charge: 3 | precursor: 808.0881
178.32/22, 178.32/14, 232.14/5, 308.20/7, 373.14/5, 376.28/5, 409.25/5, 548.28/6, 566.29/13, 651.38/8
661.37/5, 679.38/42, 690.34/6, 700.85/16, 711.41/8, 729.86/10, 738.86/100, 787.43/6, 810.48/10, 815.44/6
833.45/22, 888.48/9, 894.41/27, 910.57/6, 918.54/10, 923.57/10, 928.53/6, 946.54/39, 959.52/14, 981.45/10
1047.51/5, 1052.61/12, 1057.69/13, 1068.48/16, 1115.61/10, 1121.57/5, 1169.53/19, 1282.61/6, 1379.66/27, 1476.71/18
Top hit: HDLSLLPGLPPLTSSPC(cam)LYEGR
Estimated probability: 99%
Could also be: none in contention
Modified residues: carbamidomethylation on C17
Molecular formula: C108H172N28O33S
Precursor error: +2.6 ppm
Explained intensity: 71%
Bonds covered: 11 of 21
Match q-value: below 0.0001
Measured neutral mass: 2421.242 Da
Assigned peaks:
738.86 → y13 2+
679.38 → b6
946.54 → b9
1379.66 → y12
894.41 → y7
833.45 → b8
1169.53 → y10
1476.71 → y13
1068.48 → y9
566.29 → b5
729.86 → y13-H2O 2+
918.54 → a9
981.45 → y8
651.38 → a6
308.20 → int(LPP)
1282.61 → y11
548.28 → b5-H2O
690.34 → y12 2+
928.53 → b9-H2O
815.44 → b8-H2O
232.14 → y2
409.25 → int(PPLT)
661.37 → b6-H2O

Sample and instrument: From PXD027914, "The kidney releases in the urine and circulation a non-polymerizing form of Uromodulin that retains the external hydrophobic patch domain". Protease used: trypsin. Ion dissociation was performed by HCD.